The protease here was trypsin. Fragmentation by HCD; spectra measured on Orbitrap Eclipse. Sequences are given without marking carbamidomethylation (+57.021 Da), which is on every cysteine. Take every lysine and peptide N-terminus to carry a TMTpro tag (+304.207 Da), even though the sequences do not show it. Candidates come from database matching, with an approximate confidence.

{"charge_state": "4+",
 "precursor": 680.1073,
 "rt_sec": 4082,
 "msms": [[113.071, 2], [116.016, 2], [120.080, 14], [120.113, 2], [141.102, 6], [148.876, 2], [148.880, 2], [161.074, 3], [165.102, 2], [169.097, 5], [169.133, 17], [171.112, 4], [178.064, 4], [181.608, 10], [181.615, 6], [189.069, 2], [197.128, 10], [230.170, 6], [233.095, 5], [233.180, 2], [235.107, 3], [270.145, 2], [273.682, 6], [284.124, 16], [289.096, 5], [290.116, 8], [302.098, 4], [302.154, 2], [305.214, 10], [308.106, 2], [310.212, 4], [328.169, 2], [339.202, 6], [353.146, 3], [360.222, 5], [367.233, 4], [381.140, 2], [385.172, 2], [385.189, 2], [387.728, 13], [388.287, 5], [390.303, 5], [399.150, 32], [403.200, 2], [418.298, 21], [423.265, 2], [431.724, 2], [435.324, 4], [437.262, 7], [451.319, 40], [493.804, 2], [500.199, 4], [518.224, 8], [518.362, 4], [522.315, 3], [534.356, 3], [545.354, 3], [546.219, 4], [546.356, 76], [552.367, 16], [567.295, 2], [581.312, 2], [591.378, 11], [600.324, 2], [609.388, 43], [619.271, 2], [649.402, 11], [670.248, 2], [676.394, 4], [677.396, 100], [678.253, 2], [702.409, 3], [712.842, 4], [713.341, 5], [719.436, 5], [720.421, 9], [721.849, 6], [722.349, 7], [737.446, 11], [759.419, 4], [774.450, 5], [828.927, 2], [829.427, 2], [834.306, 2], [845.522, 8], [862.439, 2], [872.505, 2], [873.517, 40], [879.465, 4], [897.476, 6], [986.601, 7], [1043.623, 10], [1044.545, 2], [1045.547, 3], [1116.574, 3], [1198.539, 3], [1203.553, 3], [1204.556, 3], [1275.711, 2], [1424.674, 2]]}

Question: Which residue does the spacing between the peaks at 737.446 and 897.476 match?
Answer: They sit 160.030 apart, and that matches cysteine (C) with carbamidomethylation (residue mass 160.031).

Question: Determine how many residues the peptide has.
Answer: 19 residues in total.

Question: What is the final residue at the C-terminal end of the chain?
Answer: Lysine, K.

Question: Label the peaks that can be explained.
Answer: y1 +K at 451.319, y2 +T at 552.367, y3 +G at 609.388, y4 +Q at 737.446, y5 +C at 897.476, y6 +F at 1044.545, y10++ at 721.849, b1 +L at 418.298, b2 +Q at 546.356, b3 +M at 677.396, b4 +P at 774.450, b5 +V at 873.517, b6 +L at 986.601, b7 +G at 1043.623, b9 +MT at 1275.711, y2-H2O at 534.356, y3-H2O at 591.378, y4-H2O at 719.436, y4-NH3 at 720.421, y4-H2O++ at 360.222, y5-H2O at 879.465, y10-H2O at 1424.674, y10-H2O++ at 712.842, y10-NH3++ at 713.341, a1 at 390.303, a2 at 518.362, a3 at 649.402, a5 at 845.522, internal PA-CO at 141.102, internal GM-CO at 161.074, internal PA at 169.097, internal PV-CO at 169.133, internal LG at 171.112, internal GM at 189.069, internal PV at 197.128, internal MT at 233.095, internal TPA at 270.145, internal PAD at 284.124, internal CQ at 289.096, internal GMT at 290.116, internal ADD at 302.098, internal LGM at 302.154, internal FC at 308.106, internal PVL at 310.212, internal MPV at 328.169, internal PVLG at 367.233, internal TPAD at 385.172, internal PADD at 399.150, internal LGMT at 403.200, internal PADDF at 546.219, immonium F at 120.080, intact tag at 305.214, y10++ 13C at 722.349, y6 13C at 1045.547

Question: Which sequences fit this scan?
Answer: LQMPVLGMTPADDFCQGTK
Assignment confidence: firm
Could also be: none close

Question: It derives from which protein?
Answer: Dihydropyrimidinase-related protein 4 (DPYSL4, O14531), residues 76 to 94.

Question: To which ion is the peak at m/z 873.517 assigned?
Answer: Peak at m/z 873.517, assigned b5: the first 5 residues (LQMPV), charge 1+.

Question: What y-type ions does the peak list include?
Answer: y1, y2, y3, y4, y5, y6 and y10.